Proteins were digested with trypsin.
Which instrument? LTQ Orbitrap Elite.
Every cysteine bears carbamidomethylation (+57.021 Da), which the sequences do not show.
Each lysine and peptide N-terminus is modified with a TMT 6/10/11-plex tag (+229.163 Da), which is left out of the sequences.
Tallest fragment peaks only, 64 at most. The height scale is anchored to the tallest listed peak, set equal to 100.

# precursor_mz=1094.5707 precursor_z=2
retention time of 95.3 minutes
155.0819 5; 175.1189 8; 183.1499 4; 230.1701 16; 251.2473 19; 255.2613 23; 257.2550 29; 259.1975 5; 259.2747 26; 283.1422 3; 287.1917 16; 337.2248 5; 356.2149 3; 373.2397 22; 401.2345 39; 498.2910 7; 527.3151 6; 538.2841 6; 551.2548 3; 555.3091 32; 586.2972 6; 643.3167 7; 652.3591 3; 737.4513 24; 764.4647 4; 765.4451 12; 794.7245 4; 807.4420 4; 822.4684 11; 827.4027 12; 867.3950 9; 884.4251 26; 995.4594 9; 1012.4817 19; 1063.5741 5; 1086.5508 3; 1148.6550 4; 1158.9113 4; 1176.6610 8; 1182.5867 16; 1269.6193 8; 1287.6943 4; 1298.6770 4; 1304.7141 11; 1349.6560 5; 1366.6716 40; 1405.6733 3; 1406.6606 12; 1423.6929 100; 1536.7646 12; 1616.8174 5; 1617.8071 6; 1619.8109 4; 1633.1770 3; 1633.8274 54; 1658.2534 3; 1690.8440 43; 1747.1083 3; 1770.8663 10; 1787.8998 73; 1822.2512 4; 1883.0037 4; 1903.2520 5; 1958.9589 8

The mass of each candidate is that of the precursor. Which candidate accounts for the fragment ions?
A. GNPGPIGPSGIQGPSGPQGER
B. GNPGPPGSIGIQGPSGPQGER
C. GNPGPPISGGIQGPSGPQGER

A fits best. The counts of b and y ions that match are 24 for A, 19 for B and 19 for C.

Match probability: 99%
Ion assignments:
m/z 175.12: y1
m/z 586.30: y5
m/z 643.32: y6
m/z 827.40: y8
m/z 884.43: y9
m/z 1012.48: y10
m/z 1182.59: y12
m/z 1269.62: y13
m/z 1366.67: y14
m/z 1423.69: y15
m/z 1536.76: y16
m/z 1633.83: y17
m/z 1690.84: y18
m/z 1787.90: y19
m/z 287.19: b1
m/z 401.23: b2
m/z 498.29: b3
m/z 555.31: b4
m/z 652.36: b5
m/z 765.45: b6
m/z 822.47: b7
m/z 1063.57: b10
m/z 1176.66: b11
m/z 1304.71: b12
m/z 867.40: y9-17
m/z 995.46: y10-17
m/z 1349.66: y14-17
m/z 1405.67: y15-18
m/z 1406.66: y15-17
m/z 1616.82: y17-17
m/z 1770.87: y19-17
m/z 538.28: b4-17
m/z 1287.69: b12-17
m/z 259.20: a1
m/z 373.24: a2
m/z 527.32: a4
m/z 737.45: a6
m/z 155.08: internal PG
m/z 283.14: internal QGP
m/z 230.17: whole tag
m/z 1617.81: y17-17 M+1